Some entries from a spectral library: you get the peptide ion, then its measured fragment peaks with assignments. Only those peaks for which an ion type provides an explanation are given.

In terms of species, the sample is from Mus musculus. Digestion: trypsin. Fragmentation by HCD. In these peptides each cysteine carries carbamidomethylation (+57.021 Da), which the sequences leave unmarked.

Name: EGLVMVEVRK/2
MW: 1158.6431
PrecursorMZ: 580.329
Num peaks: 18
102.055 26 a1
104.053 13 M immonium
129.103 61 y1-H2O
130.087 37 y1-NH3
147.113 44 y1
169.061 17 b2-H2O
187.072 60 b2
203.122 16 internal VM-CO
231.116 11 internal VM
272.161 10 a3
282.143 11 b3-H2O
286.188 8 y2-NH3
300.155 34 b3
402.282 34 y3
531.325 25 y4
630.393 45 y5
761.434 100 y6
860.502 37 y7
Certainty: 99%

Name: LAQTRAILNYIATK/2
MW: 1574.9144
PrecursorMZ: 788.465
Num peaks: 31
101.071 13 Q immonium
129.102 77 y1-H2O
130.086 44 y1-NH3
136.076 100 Y immonium
147.113 75 y1
157.133 23 a2
173.092 9 internal AT
185.128 29 b2
200.139 7 internal LN-CO
228.134 8 internal LN
230.150 18 y2-H2O
248.160 55 y2
268.165 13 internal IAT-H2O
286.176 19 internal IAT
301.187 9 y3-H2O
319.198 40 y3
432.282 12 y4
491.295 13 b9^2+
572.826 11 b10^2+
641.372 8 b6
726.463 7 a7
754.456 19 b7
779.455 8 precursor-H2O^2+
867.542 20 b8
981.584 58 b9
1116.650 33 a10
1144.648 47 b10
1229.735 17 a11
1257.732 15 b11
1300.771 17 a12
1328.766 12 b12
Certainty: 99%

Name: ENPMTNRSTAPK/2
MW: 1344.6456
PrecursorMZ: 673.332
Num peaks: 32
102.055 14 a1
129.102 52 y1-H2O
130.086 10 y1-NH3
147.113 32 y1
169.097 3 internal AP
201.106 13 internal PM-CO
212.103 2 internal NP
216.098 8 a2
226.082 25 b2-H2O
226.155 26 y2-H2O
227.066 6 b2-NH3
229.101 5 internal PM
244.093 26 b2
244.166 100 y2
315.203 10 y3
323.135 5 b3-H2O
341.146 3 b3
543.275 6 y10-NH3^2+
551.788 59 y10^2+
600.292 3 y11-NH3^2+
608.805 2 y11^2+
659.383 3 y6
664.324 6 precursor-H2O^2+
664.816 6 precursor-NH3^2+
773.427 6 y7
857.449 9 y8-NH3
874.475 34 y8
988.486 3 y9-NH3
1003.461 3 a9
1005.516 16 y9
1031.460 3 b9
1085.547 5 y10-NH3
Certainty: 99%

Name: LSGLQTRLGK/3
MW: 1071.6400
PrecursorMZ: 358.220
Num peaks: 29
101.071 24 Q immonium
117.066 4 internal SG-CO
129.102 93 y1-H2O
130.086 29 y1-NH3
143.118 81 internal GL-CO
145.061 5 internal SG
147.113 36 y1
171.113 11 internal GL
173.128 100 a2
186.124 9 y2-H2O
187.108 5 y2-NH3
201.123 17 b2
204.134 21 y2
240.134 5 b3-H2O
258.144 10 b3
317.218 6 y3
342.711 6 y6-H2O^2+
343.202 9 y6-NH3^2+
351.716 4 y6^2+
371.228 5 b4
408.258 5 y7^2+
436.769 6 y8^2+
473.319 6 y4
480.285 6 y9^2+
574.366 28 y5
684.414 8 y6-H2O
685.398 13 y6-NH3
702.425 41 y6
815.509 4 y7
Certainty: 99%

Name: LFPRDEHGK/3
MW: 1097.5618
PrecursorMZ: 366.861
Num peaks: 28
101.108 2 K immonium
102.055 4 E immonium
110.072 35 H immonium
112.087 3 R-NH3 immonium
120.081 100 F immonium
129.102 54 y1-H2O
130.086 24 y1-NH3
147.113 21 y1
186.124 8 y2-H2O
187.108 7 y2-NH3
195.088 3 internal HG
204.134 25 y2
233.165 29 a2
249.098 4 internal EH-H2O
254.161 6 internal PR
267.109 4 internal EH
341.193 5 y3
369.188 12 internal PRD
410.706 6 y7-H2O^2+
411.201 3 y7-NH3^2+
419.712 23 y7^2+
470.235 9 y4
493.246 5 y8^2+
498.231 15 internal PRDE
516.257 4 internal FPRD
585.263 2 y5
635.289 10 internal PRDEH
692.312 5 internal PRDEHG
Certainty: 99%